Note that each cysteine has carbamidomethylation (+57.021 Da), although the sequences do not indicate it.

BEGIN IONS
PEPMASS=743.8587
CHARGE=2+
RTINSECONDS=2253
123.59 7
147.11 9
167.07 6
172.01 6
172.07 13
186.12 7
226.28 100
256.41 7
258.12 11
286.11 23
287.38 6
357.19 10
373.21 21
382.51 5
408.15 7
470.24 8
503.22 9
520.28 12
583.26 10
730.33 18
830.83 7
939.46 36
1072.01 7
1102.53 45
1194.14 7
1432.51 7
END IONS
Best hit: GNNVYGPHQFPEK
Confidence: firm
Alternative assignments: -
Modifications: none; Elemental formula: C67H95N19O20; Theoretical neutral mass: 1485.7001 Da; Cleavages seen: 7 of 12; Source protein: NAD(P)-binding domain-containing protein (CHLRE_02g083800v5, A0A2K3E0N9); Species: Chlamydomonas reinhardtii; Neutral mass: 1485.703 Da
Assignments:
  1102.53 y9
  939.46 y8
  286.11 b3
  373.21 y3
  172.07 b2
  520.28 y4
  258.12 a3
  147.11 y1
  470.24 y8^2

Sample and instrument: The study covers Synechocystis sp. PCC 6803 and Chlamydomonas reinhardtii. Experimental condition: extract: co-immunoprecipitation eluate, in-gel trypsin digest. Protease for the digest: trypsin. Frag. method: HCD.